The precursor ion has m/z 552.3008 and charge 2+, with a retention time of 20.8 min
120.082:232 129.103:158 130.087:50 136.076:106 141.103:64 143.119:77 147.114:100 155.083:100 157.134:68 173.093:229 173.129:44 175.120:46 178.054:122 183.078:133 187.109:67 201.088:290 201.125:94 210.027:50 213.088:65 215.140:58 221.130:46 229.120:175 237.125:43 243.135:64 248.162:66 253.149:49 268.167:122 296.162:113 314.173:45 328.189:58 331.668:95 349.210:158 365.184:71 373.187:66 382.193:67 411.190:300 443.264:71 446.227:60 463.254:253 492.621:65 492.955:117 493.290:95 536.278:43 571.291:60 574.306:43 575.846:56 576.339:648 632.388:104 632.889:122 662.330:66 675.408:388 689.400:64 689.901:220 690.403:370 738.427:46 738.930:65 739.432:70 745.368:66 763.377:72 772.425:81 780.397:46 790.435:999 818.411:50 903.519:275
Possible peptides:
1. EAIDVLNTTK: 0.99
Molecular formula: C47H82N12O18
Calculated mass: 1102.5870 Da
Explained intensity: 56%
Bond coverage: 8 of 9
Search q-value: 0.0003
Precursor neutral mass: 1102.587 Da
Residues whose order the peaks leave open: E1-A2
Fragment ions: y1 147.114, y2 248.162, y3 349.210, y4 463.254, y5 576.339, y6 675.408, y7 790.435, y8 903.519, b2 201.088, b3 314.173, y1-H2O 129.103, y1-NH3 130.087, y4-NH3 446.227, y7-H2O 772.425, b2-H2O 183.078, b3-H2O 296.162, b4-H2O 411.190, a2 173.093, ID-CO internal 201.125, ID internal 229.120, IDV internal 328.189

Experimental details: The sample was obtained from Candidatus Kuenenia stuttgartensis. Recorded for this sample: run type: fraction series; strain: CSTR1; material: cell extract; extract: size exclusion fraction F3 (0.5 mL); fraction: F3. Digested with trypsin. These are HCD spectra acquired on Orbitrap Fusion.